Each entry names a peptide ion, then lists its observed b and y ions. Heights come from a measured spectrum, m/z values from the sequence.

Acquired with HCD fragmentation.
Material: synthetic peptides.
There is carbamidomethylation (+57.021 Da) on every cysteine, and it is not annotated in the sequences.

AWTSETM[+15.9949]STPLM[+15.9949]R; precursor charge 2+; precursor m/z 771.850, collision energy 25
175.1190	80	y1
258.1237	500	b2
322.1544	60	y2
359.1714	210	b3
435.2384	20	y3
446.2034	10	b4
484.7306	50	y8^2+
532.2912	999	y4
549.2519	40	y9^2+
575.2460	80	b5
592.7679	50	y10^2+
633.3389	170	y5
643.2917	380	y11^2+
676.2937	70	b6
720.3709	350	y6
736.3314	100	y12^2+
823.3291	60	b7
867.4063	240	y7
910.3611	50	b8
968.4540	539	y8
1011.4088	100	b9
1097.4966	170	y9
1184.5286	460	y10
1285.5763	440	y11

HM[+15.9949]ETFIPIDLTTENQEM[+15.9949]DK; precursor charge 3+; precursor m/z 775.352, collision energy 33
147.1128	130	y1
285.1016	90	b2
388.1758	20	b6^2+
409.1751	90	y3
414.1442	30	b3
436.7022	70	b7^2+
515.1918	30	b4
538.2177	120	y4
556.2322	20	y9^2+
662.2603	330	b5
666.2763	70	y5
775.3444	999	b6
780.3193	180	y6
909.3618	140	y7
985.4811	20	b8
1010.4095	280	y8
1100.5081	180	b9
1111.4572	200	y9
1224.5413	70	y10
1339.5682	90	y11

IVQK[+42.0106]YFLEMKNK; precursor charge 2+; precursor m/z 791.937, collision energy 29
147.1128	170	y1
213.1598	430	b2
261.1557	390	y2
341.2183	430	b3
389.2507	260	y3
511.3239	340	b4
520.2912	430	y4
621.8312	80	y9^2+
649.3338	350	y5
674.3872	100	b5
685.8605	589	y10^2+
735.3947	340	y11^2+
762.4178	410	y6
821.4556	70	b6
909.4863	609	y7
1063.5823	60	b8
1072.5496	999	y8
1242.6552	699	y9
1370.7137	310	y10

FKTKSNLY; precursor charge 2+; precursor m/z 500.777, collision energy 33
182.0812	999	y1
276.1707	360	b2
295.1652	200	y2
353.6978	30	b6^2+
377.2183	60	b3
410.2398	140	b7^2+
427.2425	260	y7^2+
496.2402	50	y4
505.3133	40	b4
592.3453	30	b5
624.3351	150	y5
706.3882	200	b6
725.3828	969	y6
819.4723	230	b7
853.4778	230	y7

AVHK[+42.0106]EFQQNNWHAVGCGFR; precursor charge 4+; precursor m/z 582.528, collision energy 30
171.1128	80	b2
175.1190	90	y1
304.1635	170	b5^2+
308.1717	300	b3
377.6978	270	b6^2+
379.2088	150	y3
441.7271	170	b7^2+
452.2163	250	y8^2+
478.2773	240	b4
505.7563	50	b8^2+
539.2395	100	y4
545.2560	130	y9^2+
596.2609	779	y5
602.2775	200	y10^2+
607.3198	999	b5
650.3005	30	b16^3+
659.2989	549	y11^2+
695.3293	400	y6
723.3282	370	y12^2+
754.3882	330	b6
766.3665	679	y7
882.4468	140	b7
903.4254	440	y8
1089.5046	50	y9

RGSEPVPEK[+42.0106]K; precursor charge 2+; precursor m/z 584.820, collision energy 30
147.1128	190	y1
301.1619	10	b3
317.2183	629	y2
430.2045	160	b4
446.2609	30	y3
511.7669	40	b9^2+
527.2573	30	b5
543.3137	709	y4
626.3256	999	b6
723.3784	10	b7
739.4349	100	y6
852.4210	599	b8
1012.5309	10	y9
1022.5266	270	b9

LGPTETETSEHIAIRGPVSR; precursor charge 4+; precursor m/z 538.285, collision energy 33
171.1128	328	b2
175.1190	253	y1
369.2245	45	y10^3+
392.7430	30	y7^2+
428.2616	268	y8^2+
441.2494	104	y12^3+
474.9319	239	y13^3+
484.8036	328	y9^2+
515.2936	119	y5
545.9494	60	b15^3+
551.6287	253	y15^3+
553.3331	462	y10^2+
594.6429	179	y16^3+
617.8544	179	y11^2+
628.3254	313	y17^3+
660.6763	149	y18^3+
661.3704	581	y12^2+
711.8942	910	y13^2+
728.3461	164	b7
776.4155	552	y14^2+
818.4205	119	b15^2+
826.9394	999	y15^2+
891.4607	373	y16^2+
941.9845	373	y17^2+

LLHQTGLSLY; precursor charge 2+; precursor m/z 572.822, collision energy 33
182.0812	999	y1
295.1652	337	y2
364.2343	325	b3
425.7427	108	b8^2+
492.2929	289	b4
593.3406	241	b5
650.3621	409	b6
763.4461	481	b7
850.4781	842	b8
963.5622	120	b9

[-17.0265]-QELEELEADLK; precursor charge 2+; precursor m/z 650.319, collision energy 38
147.1128	579	y1
241.0819	440	b2
260.1969	999	y2
354.1660	889	b3
375.2238	350	y3
446.2609	659	y4
483.2086	240	b4
575.3035	579	y5
612.2512	40	b5
688.3876	559	y6
817.4302	460	y7
946.4728	180	y8

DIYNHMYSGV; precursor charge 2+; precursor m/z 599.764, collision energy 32
118.0863	749	y1
175.1077	999	y2
229.1183	360	b2
262.1397	350	y3
392.1816	50	b3
506.2245	70	b4
556.2435	40	y5
643.2834	739	b5
693.3025	220	y6
774.3239	849	b6
807.3454	120	y7
937.3873	460	b7
970.4088	470	y8
1024.4193	170	b8
1081.4408	170	b9

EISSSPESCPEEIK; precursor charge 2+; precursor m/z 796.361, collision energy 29
147.1128	50	y1
243.1339	180	b2
260.1969	60	y2
330.1660	70	b3
389.2395	30	y3
417.1980	10	b4
504.2300	30	b5
544.7501	400	y9^2+
588.2661	110	y10^2+
615.3348	240	y5
675.2981	20	y12^2+
775.3655	90	y6
862.3975	180	y7
991.4401	70	y8
1088.4928	999	y9
1175.5249	190	y10
1262.5569	130	y11
1349.5890	260	y12

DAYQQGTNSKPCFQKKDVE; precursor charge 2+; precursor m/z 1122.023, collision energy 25
350.1347	37	b3
478.1932	61	b4
490.2508	171	y4
606.2518	73	b5
618.3457	85	y5
663.2733	24	b6
764.3210	49	b7
819.4012	73	y14^2+
878.3639	37	b8
883.4305	110	y15^2+
893.4727	24	y7
941.4492	536	b16^2+
947.4598	122	y16^2+
965.3959	73	b9
998.9627	585	b17^2+
1028.9915	122	y17^2+
1048.4969	999	b18^2+
1064.5100	451	y18^2+
1093.4908	134	b10
1150.5562	426	y9
1278.6511	24	y10